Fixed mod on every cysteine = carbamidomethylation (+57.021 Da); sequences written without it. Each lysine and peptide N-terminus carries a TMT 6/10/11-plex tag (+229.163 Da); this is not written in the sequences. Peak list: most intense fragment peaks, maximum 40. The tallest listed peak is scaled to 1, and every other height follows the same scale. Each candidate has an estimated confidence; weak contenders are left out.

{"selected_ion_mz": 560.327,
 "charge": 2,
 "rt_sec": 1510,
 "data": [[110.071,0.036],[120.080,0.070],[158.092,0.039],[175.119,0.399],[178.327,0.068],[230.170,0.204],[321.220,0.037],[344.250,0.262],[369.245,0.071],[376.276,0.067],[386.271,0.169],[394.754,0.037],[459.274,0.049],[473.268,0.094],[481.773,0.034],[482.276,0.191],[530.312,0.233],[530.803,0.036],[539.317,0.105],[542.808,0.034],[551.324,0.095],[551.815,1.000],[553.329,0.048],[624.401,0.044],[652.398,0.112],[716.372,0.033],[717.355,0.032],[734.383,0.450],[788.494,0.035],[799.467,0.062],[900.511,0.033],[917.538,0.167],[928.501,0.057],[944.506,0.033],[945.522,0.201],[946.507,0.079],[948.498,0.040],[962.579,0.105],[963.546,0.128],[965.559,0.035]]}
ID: RPSVFER (confidence 70%); else other (confidence 30%)
Interpreted peaks: 120.080 Imm-F; 158.092 y1-NH3; 175.119 y1; 230.170 intact tag; 386.271 b1; 473.268 b6 2+; 551.324 precursor-H2O 2+; 551.815 precursor-NH3 2+; 553.329 b3-NH3; 652.398 b4-NH3; 716.372 y6-H2O; 717.355 y6-NH3; 734.383 y6; 799.467 b5-NH3; 917.538 a6; 928.501 b6-NH3; 945.522 b6

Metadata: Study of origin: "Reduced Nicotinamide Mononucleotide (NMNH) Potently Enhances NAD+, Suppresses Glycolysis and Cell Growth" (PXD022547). Species of origin: Homo sapiens. Recorded for this sample: material: cultured cells. Proteins were proteolysed with trypsin. Fragmentation: HCD; instrument: Orbitrap Fusion Lumos.